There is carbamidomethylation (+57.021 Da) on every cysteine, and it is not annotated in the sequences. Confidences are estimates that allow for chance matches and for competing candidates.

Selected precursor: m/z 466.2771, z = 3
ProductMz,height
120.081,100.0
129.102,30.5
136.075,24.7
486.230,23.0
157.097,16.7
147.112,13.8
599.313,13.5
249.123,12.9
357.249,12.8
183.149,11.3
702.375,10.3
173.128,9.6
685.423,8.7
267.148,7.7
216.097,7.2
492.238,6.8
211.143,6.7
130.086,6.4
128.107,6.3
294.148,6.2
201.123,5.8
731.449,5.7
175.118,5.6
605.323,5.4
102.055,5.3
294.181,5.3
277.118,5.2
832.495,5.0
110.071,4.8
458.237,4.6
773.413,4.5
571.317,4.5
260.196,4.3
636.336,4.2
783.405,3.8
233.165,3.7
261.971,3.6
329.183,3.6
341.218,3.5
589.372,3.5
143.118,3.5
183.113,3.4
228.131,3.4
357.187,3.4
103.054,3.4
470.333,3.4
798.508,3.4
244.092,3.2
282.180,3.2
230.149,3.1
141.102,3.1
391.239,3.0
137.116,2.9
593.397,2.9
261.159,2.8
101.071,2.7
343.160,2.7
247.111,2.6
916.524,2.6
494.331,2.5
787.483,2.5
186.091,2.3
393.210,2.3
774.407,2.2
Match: RAQ[+0.9840]EILSQLPIK, 0.99
Modified residues: deamidation on Q3 | Chemical formula: C62H109N17O19 | Precursor error: +0.6 ppm | Share of listed intensity explained: 28% | Cleavages seen: 8 of 11 | Neutral mass: 1395.809 Da
Fragment annotation: imm(Q) at 101.071 | imm(E) at 102.055 | y1-H2O at 129.102 | y1-NH3 at 130.086 | y1 at 147.112 | y2 at 260.196 | b3 at 357.187 | y3 at 357.249 | a4 at 458.237 | y4 at 470.333 | b4 at 486.230 | a5 at 571.317 | b5 at 599.313 | y6 at 685.423 | y7 at 798.508

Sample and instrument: Sample: Homo sapiens. Recorded for this sample: method: SILAC spike-in standard, Q Exactive LC-MS/MS. Digestion of the proteins employed trypsin. Method used for fragmentation: HCD.